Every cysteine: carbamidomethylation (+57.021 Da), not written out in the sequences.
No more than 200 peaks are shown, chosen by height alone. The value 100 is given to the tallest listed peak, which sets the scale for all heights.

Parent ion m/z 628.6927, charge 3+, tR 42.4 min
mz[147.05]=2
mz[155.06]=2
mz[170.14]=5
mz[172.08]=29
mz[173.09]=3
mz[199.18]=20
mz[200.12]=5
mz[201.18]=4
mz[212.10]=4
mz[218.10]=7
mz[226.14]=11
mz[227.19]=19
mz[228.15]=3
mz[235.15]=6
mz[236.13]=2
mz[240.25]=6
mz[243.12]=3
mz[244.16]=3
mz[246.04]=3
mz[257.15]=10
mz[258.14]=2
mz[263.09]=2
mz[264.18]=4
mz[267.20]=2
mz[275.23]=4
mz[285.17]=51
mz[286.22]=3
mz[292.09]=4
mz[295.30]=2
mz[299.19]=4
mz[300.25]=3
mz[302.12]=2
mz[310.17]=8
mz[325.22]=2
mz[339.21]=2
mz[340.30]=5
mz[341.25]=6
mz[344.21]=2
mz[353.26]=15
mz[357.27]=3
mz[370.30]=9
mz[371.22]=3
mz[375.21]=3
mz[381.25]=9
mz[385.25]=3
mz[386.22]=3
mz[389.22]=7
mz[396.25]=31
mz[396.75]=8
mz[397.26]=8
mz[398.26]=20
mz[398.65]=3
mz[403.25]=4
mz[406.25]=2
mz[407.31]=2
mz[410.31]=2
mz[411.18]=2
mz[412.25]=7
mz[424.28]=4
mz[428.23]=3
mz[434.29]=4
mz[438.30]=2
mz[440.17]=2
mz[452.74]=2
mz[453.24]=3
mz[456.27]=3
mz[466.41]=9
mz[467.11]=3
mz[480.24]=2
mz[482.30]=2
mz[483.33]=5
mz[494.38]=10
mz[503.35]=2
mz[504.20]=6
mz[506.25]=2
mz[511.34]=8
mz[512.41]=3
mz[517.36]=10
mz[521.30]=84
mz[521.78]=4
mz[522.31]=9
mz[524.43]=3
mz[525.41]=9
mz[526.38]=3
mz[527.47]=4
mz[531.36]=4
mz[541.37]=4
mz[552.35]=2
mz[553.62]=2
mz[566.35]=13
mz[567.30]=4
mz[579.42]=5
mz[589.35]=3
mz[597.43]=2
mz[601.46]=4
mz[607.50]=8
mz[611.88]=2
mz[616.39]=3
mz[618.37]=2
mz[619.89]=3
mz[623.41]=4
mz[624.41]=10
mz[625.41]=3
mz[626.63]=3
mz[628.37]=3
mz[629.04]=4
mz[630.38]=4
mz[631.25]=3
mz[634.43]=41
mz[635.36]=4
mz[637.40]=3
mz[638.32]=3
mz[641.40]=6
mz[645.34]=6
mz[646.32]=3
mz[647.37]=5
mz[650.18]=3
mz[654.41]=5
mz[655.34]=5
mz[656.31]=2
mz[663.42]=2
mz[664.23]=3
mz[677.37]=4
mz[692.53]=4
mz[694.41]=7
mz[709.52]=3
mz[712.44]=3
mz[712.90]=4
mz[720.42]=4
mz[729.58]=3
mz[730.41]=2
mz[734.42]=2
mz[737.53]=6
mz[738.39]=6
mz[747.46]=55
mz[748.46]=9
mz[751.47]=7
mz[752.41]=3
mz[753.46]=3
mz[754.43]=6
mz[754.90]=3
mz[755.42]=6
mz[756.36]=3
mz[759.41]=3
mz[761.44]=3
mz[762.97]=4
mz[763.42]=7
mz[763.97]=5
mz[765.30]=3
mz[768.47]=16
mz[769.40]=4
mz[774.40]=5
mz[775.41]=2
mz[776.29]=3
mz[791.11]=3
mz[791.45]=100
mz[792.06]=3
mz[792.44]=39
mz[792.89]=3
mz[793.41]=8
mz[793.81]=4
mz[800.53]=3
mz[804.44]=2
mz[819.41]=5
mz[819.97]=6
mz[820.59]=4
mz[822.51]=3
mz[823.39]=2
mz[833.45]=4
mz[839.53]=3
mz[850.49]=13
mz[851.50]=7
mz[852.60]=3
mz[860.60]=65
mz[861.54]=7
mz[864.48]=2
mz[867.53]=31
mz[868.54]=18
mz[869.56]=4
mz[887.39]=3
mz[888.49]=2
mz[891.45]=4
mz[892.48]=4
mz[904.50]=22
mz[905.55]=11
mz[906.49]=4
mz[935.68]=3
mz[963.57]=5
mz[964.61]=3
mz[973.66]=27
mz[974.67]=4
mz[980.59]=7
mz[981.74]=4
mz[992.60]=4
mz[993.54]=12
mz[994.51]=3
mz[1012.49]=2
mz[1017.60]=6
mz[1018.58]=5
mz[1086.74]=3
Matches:
* LLNALENVIIPQYQQK	99%
PTMs: none
Chemical formula: C86H142N22O25
Theoretical neutral mass: 1883.0516 Da
Error: +2.5 ppm
Share of listed intensity explained: 31%
Bonds covered: 13 of 15
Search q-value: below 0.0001
Order taken from the database: Q15-K16
Labelled peaks: 791.45 -> y6; 860.60 -> b15-H2O++; 867.53 -> b8; 396.25 -> y6++; 904.50 -> y7; 199.18 -> a2; 227.19 -> b2; 868.54 -> b8 iso1; 768.47 -> b7; 850.49 -> b8-NH3; 566.35 -> y4; 905.55 -> y7 iso1; 257.15 -> y2-H2O; 525.41 -> b5; 851.50 -> b8-NH3 iso1; 412.25 -> b4; 694.41 -> y5; 980.59 -> b9; 1017.60 -> y8; 341.25 -> b3; 654.41 -> b6; 1018.58 -> y8 iso1; 567.30 -> y4 iso1; 769.40 -> b7 iso1; 275.23 -> y2; 981.74 -> b9 iso1; 403.25 -> y3; 526.38 -> b5 iso1

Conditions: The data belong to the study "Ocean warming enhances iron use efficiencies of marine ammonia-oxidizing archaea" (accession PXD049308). The sample derives from Nitrosopumilus maritimus SCM1. Recorded for this sample: strain: SCM1; material: whole cells; medium: trace metal clean medium with 1 mM ammonia. The proteins underwent trypsin digestion. Recorded on Orbitrap Fusion. Expect fragment mass errors of up to 0.5 m/z.